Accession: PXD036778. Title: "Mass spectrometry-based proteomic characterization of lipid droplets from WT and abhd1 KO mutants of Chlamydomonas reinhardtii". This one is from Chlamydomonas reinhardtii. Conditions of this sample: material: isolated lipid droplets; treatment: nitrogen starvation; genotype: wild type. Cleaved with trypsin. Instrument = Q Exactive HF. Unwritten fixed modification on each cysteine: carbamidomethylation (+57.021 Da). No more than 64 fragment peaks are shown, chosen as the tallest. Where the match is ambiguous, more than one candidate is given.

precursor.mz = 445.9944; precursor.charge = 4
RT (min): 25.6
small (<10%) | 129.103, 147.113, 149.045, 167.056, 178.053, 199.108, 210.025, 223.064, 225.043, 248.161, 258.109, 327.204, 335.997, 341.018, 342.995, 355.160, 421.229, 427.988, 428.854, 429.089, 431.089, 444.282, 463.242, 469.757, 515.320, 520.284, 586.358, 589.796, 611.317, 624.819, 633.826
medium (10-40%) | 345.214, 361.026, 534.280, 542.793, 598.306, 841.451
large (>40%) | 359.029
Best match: AADAKRVEPEQAAVPTK
Probability: 0.99
Modified residues: none; Elemental formula: C76H129N23O26; Monoisotopic mass: 1779.9479 Da; Precursor mass error: +0.3 ppm; Matched intensity: 34%; Backbone bonds with an ion: 10 of 16; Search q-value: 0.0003; Protein match: Mitochondrial pyruvate carrier (CHLRE_02g113100v5, A8I311); Protein positions: 100-116
Assignments: y1 (147.113) | y2 (248.161) | y3 (345.214) | y4 (444.282) | y5 (515.320) | y6 (586.358) | b3 (258.109) | b8 (841.451) | b8^2+ (421.229) | b9^2+ (469.757) | b10^2+ (534.280) | b11^2+ (598.306) | b12^2+ (633.826) | y1-H2O (129.103) | y3-H2O (327.204) | b11-NH3^2+ (589.796) | b12-H2O^2+ (624.819) | int(PEQ) (355.160)